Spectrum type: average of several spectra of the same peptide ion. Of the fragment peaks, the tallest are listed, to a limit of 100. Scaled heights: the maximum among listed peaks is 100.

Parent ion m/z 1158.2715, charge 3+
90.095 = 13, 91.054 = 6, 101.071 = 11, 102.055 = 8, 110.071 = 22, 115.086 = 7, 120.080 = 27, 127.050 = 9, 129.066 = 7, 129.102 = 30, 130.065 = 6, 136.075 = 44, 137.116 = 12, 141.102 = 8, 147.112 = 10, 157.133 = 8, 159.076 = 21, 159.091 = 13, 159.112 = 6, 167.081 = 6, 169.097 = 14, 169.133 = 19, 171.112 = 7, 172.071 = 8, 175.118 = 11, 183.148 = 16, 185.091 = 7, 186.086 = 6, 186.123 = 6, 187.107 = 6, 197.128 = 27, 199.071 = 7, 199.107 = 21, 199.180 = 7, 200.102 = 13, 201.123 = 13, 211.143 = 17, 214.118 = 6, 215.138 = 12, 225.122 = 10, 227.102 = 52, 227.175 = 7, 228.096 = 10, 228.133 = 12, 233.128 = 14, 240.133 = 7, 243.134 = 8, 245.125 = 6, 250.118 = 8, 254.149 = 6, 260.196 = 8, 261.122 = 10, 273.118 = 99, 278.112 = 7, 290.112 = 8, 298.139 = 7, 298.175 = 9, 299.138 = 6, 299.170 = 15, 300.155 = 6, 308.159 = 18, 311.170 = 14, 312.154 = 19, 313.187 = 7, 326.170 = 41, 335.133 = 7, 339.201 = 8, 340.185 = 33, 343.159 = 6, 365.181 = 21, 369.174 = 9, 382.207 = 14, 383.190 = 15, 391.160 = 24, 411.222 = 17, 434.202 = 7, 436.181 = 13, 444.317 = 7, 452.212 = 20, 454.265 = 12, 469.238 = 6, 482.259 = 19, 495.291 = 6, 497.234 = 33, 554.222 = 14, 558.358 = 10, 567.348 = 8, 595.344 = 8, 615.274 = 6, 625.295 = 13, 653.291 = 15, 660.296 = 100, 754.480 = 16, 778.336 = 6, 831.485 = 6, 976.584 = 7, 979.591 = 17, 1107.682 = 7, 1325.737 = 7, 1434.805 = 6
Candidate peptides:
1) Q(pyro)ITGNYYPELAALN(deam)VENFKTDKPQPVNALLK: about even
2) Q(pyro)ITGNYYPELAALNVEN(deam)FKTDKPQPVNALLK: about even
Peak annotations (best match):
101.071 → imm. Q
102.055 → imm. E
120.080 → imm. F
129.102 → y1-H2O
136.075 → imm. Y
147.112 → y1
197.128 → a2
225.122 → b2
260.196 → y2
273.118 → int TGN
298.175 → a3
299.170 → int NAL
300.155 → int ALN(deam)
308.159 → b3-H2O
311.170 → int PVN
326.170 → b3
335.133 → int GNY
340.185 → int PEL
343.159 → int VEN
365.181 → b4-H2O
382.207 → int PVNA
383.190 → b4
391.160 → int ENF
411.222 → int PELA
436.181 → int TGNY
444.317 → y4
469.238 → a5
482.259 → int PELAA
495.291 → int PVNAL
497.234 → b5
558.358 → y5
595.344 → int PELAAL
660.296 → b6
754.480 → y7
979.591 → y9
1107.682 → y10

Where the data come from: The sample was obtained from Escherichia coli. These are HCD spectra.